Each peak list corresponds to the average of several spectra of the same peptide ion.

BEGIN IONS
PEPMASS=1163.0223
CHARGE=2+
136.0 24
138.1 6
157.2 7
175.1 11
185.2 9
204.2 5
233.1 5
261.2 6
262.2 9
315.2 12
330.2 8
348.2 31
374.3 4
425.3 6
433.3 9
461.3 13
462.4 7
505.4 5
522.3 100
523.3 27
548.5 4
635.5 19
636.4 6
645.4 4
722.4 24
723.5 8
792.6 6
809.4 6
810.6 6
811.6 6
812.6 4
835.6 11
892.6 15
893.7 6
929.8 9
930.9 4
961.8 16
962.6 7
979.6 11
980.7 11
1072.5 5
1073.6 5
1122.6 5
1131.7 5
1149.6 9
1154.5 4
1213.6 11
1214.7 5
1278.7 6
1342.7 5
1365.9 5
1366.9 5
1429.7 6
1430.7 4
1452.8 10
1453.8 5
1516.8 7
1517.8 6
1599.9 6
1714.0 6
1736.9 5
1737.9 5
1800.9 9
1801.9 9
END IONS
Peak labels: y1 +R 175.1 | y2 +S 262.2 | y3 +Y 425.3 | y4 +P 522.3 | y5 +L 635.5 | y6 +S 722.4 | y7 +L 835.6 | y8 +G 892.6 | y9 +S 979.6 | y11 +SM(+15.99) 1213.6 | y12 +E 1342.7 | y13 +S 1429.7 | y14 +S 1516.8 | b2 +SP 185.2 | b3 +Y 348.2 | b4 +L 461.3 | b5 +S 548.5 | b7 +NM(+15.99) 809.4 | y4-17 505.4 | y18-18^2 980.7 | b3-18 330.2 | b6-17 645.4 | a4 433.3 | imm(Y) 136.0 | y4+i 523.3 | y5+i 636.4 | y6+i 723.5 | y8+i 893.7 | y11+i 1214.7 | y13+i 1430.7 | y14+i 1517.8
Proposed sequence: SPYLSNM(+15.99)SSESM(+15.99)SGLSLPYSR [0.99]
Mods: oxidation on M7 and oxidation on M12; Molecular formula: C97H153N25O37S2; Theoretical neutral mass: 2324.0301 Da; Order not fixed by the main ion series: S1-P2, N6-M7, S11-M12

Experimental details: Source organism: Zea mays. The data were collected using HCD fragmentation. The fragment scans are low resolution (about ±0.5 m/z).